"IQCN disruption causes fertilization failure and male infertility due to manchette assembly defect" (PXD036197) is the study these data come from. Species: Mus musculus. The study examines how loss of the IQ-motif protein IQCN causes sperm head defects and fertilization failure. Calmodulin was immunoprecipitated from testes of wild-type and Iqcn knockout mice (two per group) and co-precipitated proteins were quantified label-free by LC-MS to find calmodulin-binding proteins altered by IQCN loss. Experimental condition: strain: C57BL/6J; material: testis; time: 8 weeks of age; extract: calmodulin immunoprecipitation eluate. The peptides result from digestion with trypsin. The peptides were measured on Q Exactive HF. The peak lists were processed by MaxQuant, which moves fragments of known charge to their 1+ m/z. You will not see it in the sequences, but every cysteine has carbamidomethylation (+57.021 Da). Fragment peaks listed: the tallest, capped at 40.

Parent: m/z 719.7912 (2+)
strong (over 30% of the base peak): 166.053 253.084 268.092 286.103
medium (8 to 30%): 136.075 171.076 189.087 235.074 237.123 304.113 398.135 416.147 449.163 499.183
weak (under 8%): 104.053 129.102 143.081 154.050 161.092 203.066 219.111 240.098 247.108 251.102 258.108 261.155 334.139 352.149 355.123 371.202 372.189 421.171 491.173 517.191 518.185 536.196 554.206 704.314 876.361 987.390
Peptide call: TSDMQGDGEEQNK
Certainty: probable
Not ruled out: none close
PTMs: none | Elemental formula: C54H87N17O27S | Calculated monoisotopic mass: 1437.5678 Da | Error: +0.0 ppm | Explained intensity: 34% | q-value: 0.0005 | Taxon: Mus musculus | Termini: one end was not made by the enzyme
Matched peaks: 104.053 M immonium; 129.102 y1-H2O; 161.092 a2; 171.076 b2-H2O; 189.087 b2; 261.155 y2; 286.103 b3-H2O; 304.113 b3; 371.202 y3-H2O; 372.189 y3-NH3; 704.314 y6; 876.361 y8; 987.390 y9-NH3